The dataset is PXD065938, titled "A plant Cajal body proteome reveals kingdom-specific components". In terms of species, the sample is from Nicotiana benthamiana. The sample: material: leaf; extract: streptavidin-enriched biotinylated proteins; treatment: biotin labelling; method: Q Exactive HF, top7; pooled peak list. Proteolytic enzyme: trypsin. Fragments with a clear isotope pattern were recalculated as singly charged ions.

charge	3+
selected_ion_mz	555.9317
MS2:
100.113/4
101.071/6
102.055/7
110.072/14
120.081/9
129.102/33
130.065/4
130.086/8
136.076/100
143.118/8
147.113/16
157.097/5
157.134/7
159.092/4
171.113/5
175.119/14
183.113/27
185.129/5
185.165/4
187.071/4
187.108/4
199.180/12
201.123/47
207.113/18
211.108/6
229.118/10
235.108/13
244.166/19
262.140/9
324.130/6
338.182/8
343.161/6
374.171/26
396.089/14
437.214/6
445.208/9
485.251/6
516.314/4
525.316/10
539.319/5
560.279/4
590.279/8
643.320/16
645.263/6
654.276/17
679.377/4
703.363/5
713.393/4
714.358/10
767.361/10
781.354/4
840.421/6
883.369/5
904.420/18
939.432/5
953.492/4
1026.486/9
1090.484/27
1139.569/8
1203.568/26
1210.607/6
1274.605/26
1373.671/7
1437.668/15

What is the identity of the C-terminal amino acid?
Residue: lysine (K).

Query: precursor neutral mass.
1664.773 Da, obtained as 3 × (m/z − 1.00728).

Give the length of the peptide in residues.
Residue count: 15.

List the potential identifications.
EVYALGEHISM[Oxidation]SADK
Certainty: 99%
Other contenders: none

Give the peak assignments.
102.055  a(1)
110.072  imm(H)
129.102  y(1)-H2O
130.086  y(1)-NH3
136.076  imm(Y)
143.118  int LG-CO
147.113  y(1)
157.134  int AL-CO
171.113  int LG
185.129  int AL
187.071  int GE
201.123  a(2)
207.113  int YA-CO
211.108  b(2)-H2O
229.118  b(2)
235.108  int YA
262.140  y(2)
324.130  int GEH
338.182  int HIS
374.171  b(3)-H2O
437.214  int LGEH
445.208  b(4)-H2O
590.279  y(6)-CH4SO
654.276  y(6)
703.363  y(7)-CH4SO
767.361  y(7)
840.421  y(8)-CH4SO
904.420  y(8)
1026.486  y(10)-CH4SO
1090.484  y(10)
1139.569  y(11)-CH4SO
1203.568  y(11)
1210.607  y(12)-CH4SO
1274.605  y(12)
1373.671  y(13)-CH4SO
1437.668  y(13)

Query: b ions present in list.
b2.